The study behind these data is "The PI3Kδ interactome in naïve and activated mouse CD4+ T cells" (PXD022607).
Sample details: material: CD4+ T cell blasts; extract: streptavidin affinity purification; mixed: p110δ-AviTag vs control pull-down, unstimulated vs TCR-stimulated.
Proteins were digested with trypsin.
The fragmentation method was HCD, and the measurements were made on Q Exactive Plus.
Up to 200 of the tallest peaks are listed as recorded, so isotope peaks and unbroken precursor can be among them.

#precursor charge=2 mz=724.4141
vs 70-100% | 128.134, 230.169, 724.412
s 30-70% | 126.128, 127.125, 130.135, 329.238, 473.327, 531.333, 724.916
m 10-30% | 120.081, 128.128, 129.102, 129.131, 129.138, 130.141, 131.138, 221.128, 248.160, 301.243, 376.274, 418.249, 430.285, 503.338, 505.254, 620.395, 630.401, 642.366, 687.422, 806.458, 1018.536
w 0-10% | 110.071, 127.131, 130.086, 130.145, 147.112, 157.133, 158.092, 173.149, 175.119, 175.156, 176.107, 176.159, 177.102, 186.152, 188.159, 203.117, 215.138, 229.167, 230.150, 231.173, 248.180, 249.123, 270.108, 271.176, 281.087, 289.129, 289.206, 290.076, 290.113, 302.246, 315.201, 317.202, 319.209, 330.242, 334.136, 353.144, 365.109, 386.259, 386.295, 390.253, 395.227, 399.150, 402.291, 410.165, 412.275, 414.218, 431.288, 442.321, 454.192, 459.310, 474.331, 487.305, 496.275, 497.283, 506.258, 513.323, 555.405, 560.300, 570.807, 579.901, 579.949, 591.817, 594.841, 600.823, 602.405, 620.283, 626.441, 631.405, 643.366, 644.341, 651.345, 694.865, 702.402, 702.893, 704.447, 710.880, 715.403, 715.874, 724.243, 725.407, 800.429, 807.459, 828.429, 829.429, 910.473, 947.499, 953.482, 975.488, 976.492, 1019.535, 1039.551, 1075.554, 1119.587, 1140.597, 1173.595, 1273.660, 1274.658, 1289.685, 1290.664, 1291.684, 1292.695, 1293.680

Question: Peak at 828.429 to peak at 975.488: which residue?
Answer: With a residue mass of 147.068, phenylalanine (F) matches the gap of 147.059.

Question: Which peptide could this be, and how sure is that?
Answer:
1. [+229.1629]-VTPDGEFPK[+229.1629] (prob. 99%)

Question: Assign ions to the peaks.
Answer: 120.081: F immonium | 126.128: tag reporter | 127.125: tag reporter | 127.131: tag reporter | 128.128: tag reporter | 128.134: tag reporter | 129.131: tag reporter | 129.138: tag reporter | 130.135: tag reporter | 130.141: tag reporter | 130.145: tag reporter | 131.138: tag reporter | 230.169: whole tag | 231.173: whole tag isotope | 270.108: int PDG | 301.243: a1 | 302.246: a1 isotope | 329.238: b1 | 330.242: b1 isotope | 334.136: int GEF | 376.274: y1 | 399.150: int PDGE | 402.291: a2 | 412.275: b2-H2O | 430.285: b2 | 431.288: b2 isotope | 473.327: y2 | 474.331: y2 isotope | 560.300: y8++ | 620.395: y3 | 642.366: b4 | 643.366: b4 isotope | 715.403: precursor-H2O++ | 724.412: precursor++ | 724.916: precursor++ isotope | 800.429: a6 | 806.458: y5 | 807.459: y5 isotope | 828.429: b6 | 829.429: b6 isotope | 947.499: a7 | 975.488: b7 | 976.492: b7 isotope | 1018.536: y7 | 1019.535: y7 isotope | 1119.587: y8

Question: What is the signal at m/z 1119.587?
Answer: You are looking at y8 at m/z 1119.587, which corresponds to the last 8 residues (TPDGEFPK), charge 1+.